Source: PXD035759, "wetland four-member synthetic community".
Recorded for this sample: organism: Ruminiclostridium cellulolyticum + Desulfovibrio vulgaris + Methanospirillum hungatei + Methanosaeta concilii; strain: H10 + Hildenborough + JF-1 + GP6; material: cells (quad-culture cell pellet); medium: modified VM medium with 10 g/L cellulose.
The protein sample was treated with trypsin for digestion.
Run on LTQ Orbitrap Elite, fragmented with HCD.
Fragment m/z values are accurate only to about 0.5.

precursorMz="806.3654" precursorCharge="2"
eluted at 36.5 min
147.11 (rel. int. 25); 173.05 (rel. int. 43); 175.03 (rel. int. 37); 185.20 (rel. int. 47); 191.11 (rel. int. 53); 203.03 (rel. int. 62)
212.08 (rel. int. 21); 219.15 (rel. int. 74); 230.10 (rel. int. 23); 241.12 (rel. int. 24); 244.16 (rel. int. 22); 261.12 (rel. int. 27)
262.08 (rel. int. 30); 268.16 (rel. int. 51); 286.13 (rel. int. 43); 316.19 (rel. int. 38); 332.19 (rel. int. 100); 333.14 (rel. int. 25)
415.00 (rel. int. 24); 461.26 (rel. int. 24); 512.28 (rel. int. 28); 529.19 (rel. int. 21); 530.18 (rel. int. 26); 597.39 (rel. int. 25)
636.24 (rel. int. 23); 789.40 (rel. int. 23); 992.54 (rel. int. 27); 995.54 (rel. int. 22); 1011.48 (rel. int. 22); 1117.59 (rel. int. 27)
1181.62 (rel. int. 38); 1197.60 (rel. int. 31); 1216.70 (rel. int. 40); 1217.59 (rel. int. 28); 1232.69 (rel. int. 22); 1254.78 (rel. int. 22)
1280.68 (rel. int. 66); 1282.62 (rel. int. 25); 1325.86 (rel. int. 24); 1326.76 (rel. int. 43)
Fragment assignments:
147.11,y1
244.16,y2
636.24,y5
1011.48,y8
1197.60,y10
203.03,b2
316.19,b3
415.00,b4
530.18,b5
185.20,b2-H2O
512.28,b5-H2O
175.03,a2
Proposed peptides:
#1 MAIVDADLM(+15.99)MNM(+15.99)PK | 35%
#2 MAIVDADLM(+15.99)M(+15.99)NMPK | 35%
#3 M(+15.99)AIVDADLMM(+15.99)NMPK | 15%
#4 M(+15.99)AIVDADLMMNM(+15.99)PK | 15%
Neutral mass: 1610.716 Da